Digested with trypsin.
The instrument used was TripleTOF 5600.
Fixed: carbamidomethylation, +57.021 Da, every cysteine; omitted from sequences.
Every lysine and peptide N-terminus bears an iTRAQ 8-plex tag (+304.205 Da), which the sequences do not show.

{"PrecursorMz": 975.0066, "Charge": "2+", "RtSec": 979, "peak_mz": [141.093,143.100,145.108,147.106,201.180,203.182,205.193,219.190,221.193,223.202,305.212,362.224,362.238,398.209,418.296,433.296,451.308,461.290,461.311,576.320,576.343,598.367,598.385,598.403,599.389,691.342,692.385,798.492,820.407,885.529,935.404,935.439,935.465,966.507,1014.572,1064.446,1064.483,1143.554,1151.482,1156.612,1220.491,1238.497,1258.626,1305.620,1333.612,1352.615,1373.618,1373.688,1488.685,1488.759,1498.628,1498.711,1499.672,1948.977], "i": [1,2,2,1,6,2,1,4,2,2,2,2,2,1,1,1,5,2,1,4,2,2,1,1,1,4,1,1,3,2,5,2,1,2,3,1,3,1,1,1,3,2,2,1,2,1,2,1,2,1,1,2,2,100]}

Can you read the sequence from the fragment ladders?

The precursor sits at m/z 975.0066 with charge 2+, so the neutral mass is 1947.999 Da.

y ladder, starting at 19.018 for water plus a proton, read from the C-terminus:
y2 598.385: +579.367 = a mass that would fit F + K(+304.21)
y4 798.492: +200.107 = a mass that would fit L/I + S, or T + V
y5 885.529: +87.037 = S
y6 1014.572: +129.043 = E
y8 1258.626: +244.054 = a mass that would fit D + E
y10 1488.685: +230.059 = a mass that would fit D + D
Last y -> MH+ (whole peptide): 460.32 = a mass that would fit R, after taking off the terminal +304.21

From a start of one proton (1.007), the b ions read from the N-terminal end:
b1 362.238: +361.231 = G with the terminal +304.21
b2 461.311: +99.073 = V
b3 576.320: +115.009 = D
b5 820.407: +244.087 = a mass that would fit D + E, or M(+15.99) + P
b6 935.439: +115.032 = D
b7 1064.483: +129.044 = E
b(n) 1498.711: +434.228 = a gap (residues unknown)
Mass difference, last b ion to MH+ minus H2O: 432.28 = K(+304.21)

Across the two ladders, b 576.320 to the complement of y 1258.626: 115.07 = D
Across the two ladders, b 820.407 to the complement of y 1258.626: 129.02 = E
Across the two ladders, b 1498.711 to the complement of y 598.385: 147.08 = F

So far the sequence reads GVDDEDES{200.107}FK, with masses in place of the unread parts.

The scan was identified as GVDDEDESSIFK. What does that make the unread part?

- SI: calculated 200.116, observed 200.107
Calculated mass 1947.989 Da; observed 1947.999 Da.

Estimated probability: 99%
Peaks accounted for:
mz,ion
1948.98,precursor
576.32,b3
1014.57,y6
1064.48,b7
820.41,b5
1333.61,b10-H2O
305.21,cleaved tag
935.44,b6
362.24,b1
1258.63,y8
885.53,y5
1488.69,y10
1498.71,b11
966.51,precursor-NH3++
1151.48,b8
1373.69,y9
461.31,b2
598.39,y2
798.49,y4